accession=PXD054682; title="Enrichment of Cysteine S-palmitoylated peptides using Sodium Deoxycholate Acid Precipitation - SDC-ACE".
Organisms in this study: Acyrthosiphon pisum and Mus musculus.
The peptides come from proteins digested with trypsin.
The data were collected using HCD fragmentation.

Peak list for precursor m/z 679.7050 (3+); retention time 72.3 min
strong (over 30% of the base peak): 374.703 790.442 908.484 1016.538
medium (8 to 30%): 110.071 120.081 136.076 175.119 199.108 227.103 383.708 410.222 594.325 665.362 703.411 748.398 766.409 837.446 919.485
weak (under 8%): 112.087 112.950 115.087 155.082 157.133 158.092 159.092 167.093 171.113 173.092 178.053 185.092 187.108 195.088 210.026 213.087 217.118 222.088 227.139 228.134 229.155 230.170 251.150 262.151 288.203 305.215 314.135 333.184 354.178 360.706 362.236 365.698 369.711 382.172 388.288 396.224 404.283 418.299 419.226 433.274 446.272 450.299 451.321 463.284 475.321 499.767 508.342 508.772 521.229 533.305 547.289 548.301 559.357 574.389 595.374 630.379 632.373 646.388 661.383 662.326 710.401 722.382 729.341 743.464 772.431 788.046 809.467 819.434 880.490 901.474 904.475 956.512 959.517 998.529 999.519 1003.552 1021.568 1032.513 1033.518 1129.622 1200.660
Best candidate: (+304.21)-GTMATAALPESGSSLALR
Probability: 99%
PTMs: a TMTpro tag on the N-terminus | Formula: C80[13C]7H150N22[15N]2O29S | Monoisotopic mass: 2036.0897 Da | Precursor mass error: +1.7 ppm | Bonds covered: 15 of 17 | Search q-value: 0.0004 | Species: Mus musculus | Observed mass: 2036.093 Da
Peaks accounted for: 175.12 is y1 | 288.20 is y2 | 559.36 is y5 | 646.39 is y6 | 703.41 is y7 | 790.44 is y8 | 919.49 is y9 | 1016.54 is y10 | 508.77 is y10(2+) | 1129.62 is y11 | 1200.66 is y12 | 362.24 is b1 | 463.28 is b2 | 594.33 is b3 | 665.36 is b4 | 766.41 is b5 | 837.45 is b6 | 908.48 is b7 | 1021.57 is b8 | 158.09 is y1-NH3 | 772.43 is y8-H2O | 901.47 is y9-H2O | 998.53 is y10-H2O | 999.52 is y10-NH3 | 499.77 is y10-H2O(2+) | 748.40 is b5-H2O | 819.43 is b6-H2O | 1003.55 is b8-H2O | 880.49 is a7 | 155.08 is AT-H2O internal | 173.09 is AT internal | 199.11 is PE-CO internal | 227.10 is PE internal | 314.14 is PES internal | 112.09 is Imm-R-NH3 | 305.22 is intact tag